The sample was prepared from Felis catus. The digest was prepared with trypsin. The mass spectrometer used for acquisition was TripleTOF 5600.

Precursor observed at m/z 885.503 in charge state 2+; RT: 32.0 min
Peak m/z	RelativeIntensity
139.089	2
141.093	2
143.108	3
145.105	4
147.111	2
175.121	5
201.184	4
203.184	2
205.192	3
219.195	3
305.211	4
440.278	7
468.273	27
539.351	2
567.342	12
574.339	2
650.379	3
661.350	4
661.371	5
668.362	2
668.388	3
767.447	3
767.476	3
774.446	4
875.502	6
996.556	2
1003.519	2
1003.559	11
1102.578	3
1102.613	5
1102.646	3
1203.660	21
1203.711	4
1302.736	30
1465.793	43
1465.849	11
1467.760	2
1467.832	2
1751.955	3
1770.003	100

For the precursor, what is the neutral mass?
Mass (neutral) 1768.991 Da, computed as (m/z − 1.00728) × 2.

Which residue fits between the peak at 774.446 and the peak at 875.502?
Delta = 101.056; match: threonine (T) (residue mass 101.048).

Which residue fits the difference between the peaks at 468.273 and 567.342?
The peaks are 99.069 apart, matching valine (V) with residue mass 99.068.

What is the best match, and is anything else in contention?
[iTRAQ8plex]-YVTVQTISGTGALR, firm

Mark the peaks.
- prec, 1770.003
- b12-NH3, 1465.793
- y13, 1302.736
- b1, 468.273
- y12, 1203.660
- b2, 567.342
- y10, 1003.559
- a1, 440.278
- y9, 875.502
- y11, 1102.613
- y7, 661.371
- y1, 175.121
- y8, 774.446
- whole tag, 305.211
- b4, 767.447
- b3, 668.388
- b3-H2O, 650.379
- a2, 539.351
- y6, 574.339
- b6, 996.556